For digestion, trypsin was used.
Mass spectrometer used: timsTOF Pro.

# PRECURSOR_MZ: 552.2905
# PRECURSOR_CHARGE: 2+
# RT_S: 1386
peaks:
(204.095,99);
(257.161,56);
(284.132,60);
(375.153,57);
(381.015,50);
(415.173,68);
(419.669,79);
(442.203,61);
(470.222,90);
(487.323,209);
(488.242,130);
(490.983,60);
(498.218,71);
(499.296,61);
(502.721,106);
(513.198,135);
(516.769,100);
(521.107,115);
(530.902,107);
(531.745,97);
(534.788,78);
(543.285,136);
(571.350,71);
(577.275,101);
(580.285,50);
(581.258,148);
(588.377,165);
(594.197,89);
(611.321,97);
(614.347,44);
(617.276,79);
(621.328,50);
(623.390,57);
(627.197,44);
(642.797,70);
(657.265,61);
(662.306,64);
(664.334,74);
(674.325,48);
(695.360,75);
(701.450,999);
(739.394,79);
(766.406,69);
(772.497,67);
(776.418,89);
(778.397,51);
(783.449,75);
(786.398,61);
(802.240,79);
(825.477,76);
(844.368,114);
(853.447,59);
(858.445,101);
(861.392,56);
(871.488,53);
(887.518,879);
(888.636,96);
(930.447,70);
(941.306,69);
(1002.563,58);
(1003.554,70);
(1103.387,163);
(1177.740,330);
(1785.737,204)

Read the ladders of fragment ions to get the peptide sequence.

The 2+ precursor at m/z 552.2905 corresponds to a neutral mass of 1102.566 Da.

Reading the y ions from the C-terminus, with water plus a proton (19.018) as the start:
y(n) 487.323: +468.305 = residues left unassigned
y(n) 588.377: +101.054 = T
y(n) 701.450: +113.073 = L/I
y(n) 772.497: +71.047 = A
y(n) 887.518: +115.021 = D
y(n) 1002.563: +115.045 = D
From the last y ion to the whole peptide (MH+): 101.01 = T

Together the steps give TDDALT<468.305>, with each open stretch written as its mass. L stands for leucine or isoleucine, which have the same mass.

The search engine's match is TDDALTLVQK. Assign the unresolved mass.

- LVQK: calculated 468.306, observed 468.305
The whole peptide comes to 1102.587 Da, against 1102.566 measured.

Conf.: secure
Peak labels:
257.161  y2-H2O
487.323  y4
498.218  b5-H2O
543.285  precursor-H2O++
571.350  y5-NH3
588.377  y5
617.276  b6
701.450  y6
772.497  y7
887.518  y8
1002.563  y9